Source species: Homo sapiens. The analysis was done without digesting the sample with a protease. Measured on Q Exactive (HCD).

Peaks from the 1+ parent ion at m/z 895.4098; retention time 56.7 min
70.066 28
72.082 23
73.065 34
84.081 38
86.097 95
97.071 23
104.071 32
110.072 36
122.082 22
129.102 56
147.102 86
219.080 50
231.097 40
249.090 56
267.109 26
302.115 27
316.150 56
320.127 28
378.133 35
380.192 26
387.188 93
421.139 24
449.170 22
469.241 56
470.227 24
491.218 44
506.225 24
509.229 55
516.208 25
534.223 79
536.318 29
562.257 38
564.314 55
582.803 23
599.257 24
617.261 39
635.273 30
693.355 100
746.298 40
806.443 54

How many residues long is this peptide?
8 amino acid residues.

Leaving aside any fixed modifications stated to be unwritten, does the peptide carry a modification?
Yes. The peptide carries the following: oxidation on M5.

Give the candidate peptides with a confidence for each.
SDIAM[+15.9949]TEL
Confidence: firm

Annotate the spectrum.
86.097 = imm L/I; 219.080 = AM[+15.9949] internal; 231.097 = TE internal; 249.090 = M[+15.9949]T internal; 302.115 = AM[+15.9949]T-H2O internal; 316.150 = b3; 320.127 = AM[+15.9949]T internal; 378.133 = M[+15.9949]TE internal; 387.188 = b4; 449.170 = AM[+15.9949]TE internal; 470.227 = b5-CH4SO; 491.218 = y4-H2O; 506.225 = a5; 509.229 = y4; 516.208 = b5-H2O; 534.223 = b5; 562.257 = y5-H2O; 617.261 = b6-H2O; 635.273 = b6; 693.355 = y6; 746.298 = b7-H2O

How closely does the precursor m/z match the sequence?
Theory gives m/z 895.4077; the error is then +2.3 ppm.

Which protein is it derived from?
14-3-3 protein epsilon (YWHAE, P62258), residues 156 to 163.

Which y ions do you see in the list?
y4 and y6.

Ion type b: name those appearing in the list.
b3, b4, b5 and b6.